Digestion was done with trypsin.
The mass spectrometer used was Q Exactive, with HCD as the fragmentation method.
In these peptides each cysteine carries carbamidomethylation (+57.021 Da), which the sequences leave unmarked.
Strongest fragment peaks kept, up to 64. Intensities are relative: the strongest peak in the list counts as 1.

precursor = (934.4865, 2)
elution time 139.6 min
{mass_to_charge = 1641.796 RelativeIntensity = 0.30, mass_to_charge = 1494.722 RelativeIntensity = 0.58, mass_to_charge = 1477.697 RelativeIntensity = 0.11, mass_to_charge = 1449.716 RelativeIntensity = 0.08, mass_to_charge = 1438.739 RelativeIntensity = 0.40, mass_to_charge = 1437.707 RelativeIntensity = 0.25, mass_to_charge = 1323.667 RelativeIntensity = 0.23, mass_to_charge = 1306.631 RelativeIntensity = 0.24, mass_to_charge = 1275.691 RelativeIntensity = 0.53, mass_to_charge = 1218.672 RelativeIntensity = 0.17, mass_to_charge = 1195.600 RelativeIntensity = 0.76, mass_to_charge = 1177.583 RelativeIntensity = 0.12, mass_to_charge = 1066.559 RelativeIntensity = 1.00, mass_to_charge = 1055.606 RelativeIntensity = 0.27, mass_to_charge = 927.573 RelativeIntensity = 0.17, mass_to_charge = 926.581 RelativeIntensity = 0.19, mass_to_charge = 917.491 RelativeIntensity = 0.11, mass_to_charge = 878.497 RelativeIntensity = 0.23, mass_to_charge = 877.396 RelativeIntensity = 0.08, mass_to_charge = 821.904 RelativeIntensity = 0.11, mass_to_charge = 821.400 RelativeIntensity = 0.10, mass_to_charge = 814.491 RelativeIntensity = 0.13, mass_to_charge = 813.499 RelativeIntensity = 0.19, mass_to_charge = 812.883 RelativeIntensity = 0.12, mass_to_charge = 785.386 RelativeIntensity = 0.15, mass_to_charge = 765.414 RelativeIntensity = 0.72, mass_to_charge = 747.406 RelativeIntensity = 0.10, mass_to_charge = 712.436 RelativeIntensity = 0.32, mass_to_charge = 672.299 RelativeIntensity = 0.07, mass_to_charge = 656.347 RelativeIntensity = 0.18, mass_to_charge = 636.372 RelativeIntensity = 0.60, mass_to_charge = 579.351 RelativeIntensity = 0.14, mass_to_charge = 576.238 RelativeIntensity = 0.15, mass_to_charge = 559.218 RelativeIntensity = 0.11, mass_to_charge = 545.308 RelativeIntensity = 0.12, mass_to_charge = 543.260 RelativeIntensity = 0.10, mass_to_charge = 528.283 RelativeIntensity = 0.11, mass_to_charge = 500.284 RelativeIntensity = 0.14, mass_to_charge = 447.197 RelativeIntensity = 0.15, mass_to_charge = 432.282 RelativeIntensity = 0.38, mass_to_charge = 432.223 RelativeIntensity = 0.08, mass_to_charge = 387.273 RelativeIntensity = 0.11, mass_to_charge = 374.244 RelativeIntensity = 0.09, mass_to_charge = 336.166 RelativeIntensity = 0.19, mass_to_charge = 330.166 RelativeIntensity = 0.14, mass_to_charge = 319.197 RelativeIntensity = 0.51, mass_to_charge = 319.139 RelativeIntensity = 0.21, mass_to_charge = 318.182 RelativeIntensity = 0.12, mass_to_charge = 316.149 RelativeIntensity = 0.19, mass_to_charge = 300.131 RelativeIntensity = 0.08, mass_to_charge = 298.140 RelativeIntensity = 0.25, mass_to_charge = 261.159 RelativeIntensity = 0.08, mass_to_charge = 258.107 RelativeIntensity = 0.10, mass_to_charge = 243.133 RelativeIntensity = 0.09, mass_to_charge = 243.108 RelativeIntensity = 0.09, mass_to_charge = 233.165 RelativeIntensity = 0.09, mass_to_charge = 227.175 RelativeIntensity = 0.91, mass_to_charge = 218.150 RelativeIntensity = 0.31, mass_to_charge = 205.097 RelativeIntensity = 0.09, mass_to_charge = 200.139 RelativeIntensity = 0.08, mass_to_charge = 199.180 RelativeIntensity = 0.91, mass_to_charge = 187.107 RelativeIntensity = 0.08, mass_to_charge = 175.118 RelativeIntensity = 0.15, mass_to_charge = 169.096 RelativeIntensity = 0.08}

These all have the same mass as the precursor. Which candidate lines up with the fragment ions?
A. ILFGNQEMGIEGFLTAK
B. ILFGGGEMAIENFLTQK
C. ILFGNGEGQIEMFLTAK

A, i.e. ILFGNQEMGIEGFLTAK. The b and y ion matches total 17 for A, 9 for B and 12 for C.

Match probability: 99%
Peak labels: {"y10": 1066.559, "a2": 199.180, "b2": 227.175, "y11": 1195.600, "y7": 765.414, "y6": 636.372, "y14": 1494.722, "y3": 319.197, "y4": 432.282, "y2": 218.150, "y15": 1641.796, "y13": 1437.707, "y12-NH3": 1306.631, "y12": 1323.667, "y8": 878.497, "int FGN": 319.139, "b6-NH3": 656.347, "int FGNQ": 447.197, "b7-NH3": 785.386, "y5": 579.351, "int LFG": 318.182, "b5": 545.308, "y11-H2O": 1177.583, "y15-NH3^2": 812.883, "b5-NH3": 528.283, "y14-NH3": 1477.697, "y15^2+i": 821.904, "int QE": 258.107, "y7-H2O": 747.406, "y15^2": 821.400, "int LF-CO": 233.165, "int NQ": 243.108, "int FG": 205.097, "b3": 374.244, "int IE": 243.133, "int LFGN": 432.223, "int GNQ": 300.131, "int LF": 261.159, "y2-H2O": 200.139}